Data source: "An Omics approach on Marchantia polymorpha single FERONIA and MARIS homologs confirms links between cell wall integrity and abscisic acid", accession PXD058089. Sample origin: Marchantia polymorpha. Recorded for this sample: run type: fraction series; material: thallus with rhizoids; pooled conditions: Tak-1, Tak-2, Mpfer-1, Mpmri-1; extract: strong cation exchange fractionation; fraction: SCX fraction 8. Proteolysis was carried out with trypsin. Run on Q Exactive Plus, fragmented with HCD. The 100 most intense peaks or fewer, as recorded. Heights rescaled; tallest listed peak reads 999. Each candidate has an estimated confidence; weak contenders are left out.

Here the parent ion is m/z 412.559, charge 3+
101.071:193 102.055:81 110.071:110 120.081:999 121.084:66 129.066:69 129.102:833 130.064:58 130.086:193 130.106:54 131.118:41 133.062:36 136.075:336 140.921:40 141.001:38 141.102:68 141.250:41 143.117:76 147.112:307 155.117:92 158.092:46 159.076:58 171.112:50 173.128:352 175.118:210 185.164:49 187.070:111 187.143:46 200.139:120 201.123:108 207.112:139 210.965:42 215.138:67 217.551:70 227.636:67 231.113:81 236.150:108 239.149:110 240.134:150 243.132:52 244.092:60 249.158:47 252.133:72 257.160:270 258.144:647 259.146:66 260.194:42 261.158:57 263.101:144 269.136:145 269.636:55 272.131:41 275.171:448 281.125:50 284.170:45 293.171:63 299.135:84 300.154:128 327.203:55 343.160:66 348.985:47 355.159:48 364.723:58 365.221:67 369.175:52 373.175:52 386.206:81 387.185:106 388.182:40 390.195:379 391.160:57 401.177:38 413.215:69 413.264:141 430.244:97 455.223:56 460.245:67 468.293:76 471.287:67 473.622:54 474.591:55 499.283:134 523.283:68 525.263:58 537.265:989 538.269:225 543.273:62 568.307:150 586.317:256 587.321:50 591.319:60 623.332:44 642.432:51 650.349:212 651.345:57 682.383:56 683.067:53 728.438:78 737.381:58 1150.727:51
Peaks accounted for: 101.071 imm Q, 102.055 imm E, 120.081 b3-H2O 2+, 129.102 y1-H2O, 130.086 y1-NH3, 130.106 y1-H2O iso1, 147.112 y1, 159.076 internal GE-CO, 173.128 internal LS-CO, 187.070 internal GE, 200.139 b2, 201.123 internal LS, 215.138 internal EL-CO, 239.149 b3-H2O, 240.134 b3-NH3, 243.132 internal EL, 244.092 internal DQ, 257.160 b3, 258.144 y2-NH3, 259.146 y2-NH3 iso1, 261.158 internal IF, 263.101 internal FD, 269.136 y4 2+, 269.636 y4 2+ iso1, 275.171 y2, 300.154 internal GEL, 369.175 b4-NH3, 373.175 y3-NH3, 386.206 b4, 387.185 internal GELS, 390.195 y3, 391.160 internal FDQ, 471.287 a5, 499.283 b5, 537.265 y4, 538.269 y4 iso1, 568.307 b6-H2O, 586.317 b6, 587.321 b6 iso1, 650.349 y5, 737.381 y6
Peptide matches: {"AKGELSIFDQK": 0.99}
Modifications: none
Theoretical neutral mass: 1234.6558 Da
Backbone bonds with an ion: 9 of 10
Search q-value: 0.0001
Neutral mass: 1234.655 Da